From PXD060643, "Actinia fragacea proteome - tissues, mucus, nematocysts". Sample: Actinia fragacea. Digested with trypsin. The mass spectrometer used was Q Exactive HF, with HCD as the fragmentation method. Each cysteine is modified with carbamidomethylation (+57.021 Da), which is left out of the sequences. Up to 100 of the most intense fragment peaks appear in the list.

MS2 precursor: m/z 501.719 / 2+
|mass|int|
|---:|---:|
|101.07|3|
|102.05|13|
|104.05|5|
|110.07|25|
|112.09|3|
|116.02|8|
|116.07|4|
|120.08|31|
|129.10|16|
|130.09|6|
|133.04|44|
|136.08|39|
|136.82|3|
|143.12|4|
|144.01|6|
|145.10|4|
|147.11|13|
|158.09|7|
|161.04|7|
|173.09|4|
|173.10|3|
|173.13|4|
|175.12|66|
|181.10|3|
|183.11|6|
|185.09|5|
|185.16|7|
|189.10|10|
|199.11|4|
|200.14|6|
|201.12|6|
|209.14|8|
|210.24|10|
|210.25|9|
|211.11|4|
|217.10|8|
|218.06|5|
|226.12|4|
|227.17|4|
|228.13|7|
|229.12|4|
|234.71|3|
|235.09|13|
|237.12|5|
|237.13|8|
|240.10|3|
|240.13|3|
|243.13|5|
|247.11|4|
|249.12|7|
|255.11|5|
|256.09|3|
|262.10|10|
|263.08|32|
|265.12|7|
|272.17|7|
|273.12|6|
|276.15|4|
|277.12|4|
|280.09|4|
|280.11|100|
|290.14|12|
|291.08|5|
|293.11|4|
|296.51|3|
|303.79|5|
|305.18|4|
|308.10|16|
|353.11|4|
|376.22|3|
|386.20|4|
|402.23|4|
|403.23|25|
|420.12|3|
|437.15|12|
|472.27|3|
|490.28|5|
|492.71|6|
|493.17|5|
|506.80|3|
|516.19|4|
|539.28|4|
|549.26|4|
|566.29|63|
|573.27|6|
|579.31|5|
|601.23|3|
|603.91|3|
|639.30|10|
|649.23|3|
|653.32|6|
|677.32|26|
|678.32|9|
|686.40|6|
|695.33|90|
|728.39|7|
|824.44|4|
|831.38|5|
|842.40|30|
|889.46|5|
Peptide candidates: {"CFEYLDR": "99%"}
Mods: only the fixed ones
Theoretical neutral mass: 1001.4277 Da
Explained intensity: 58%
Observed mass: 1001.423 Da
Fragment assignments: y1 (175.12), y2 (290.14), y3 (403.23), y4 (566.29), y5 (695.33), y6 (842.40), b2 (308.10), b3 (437.15), y1-NH3 (158.09), y2-NH3 (273.12), y3-NH3 (386.20), y4-NH3 (549.26), y5-H2O (677.32), a1 (133.04), a2 (280.11), parent-H2O^2 (492.71), int(LD-CO) (201.12), int(LD) (229.12), int(FE-CO) (249.12), int(EY-CO) (265.12), int(FE) (277.12), int(EY) (293.11), immonium E (102.05), immonium R-NH3 (112.09), immonium F (120.08), immonium Y (136.08)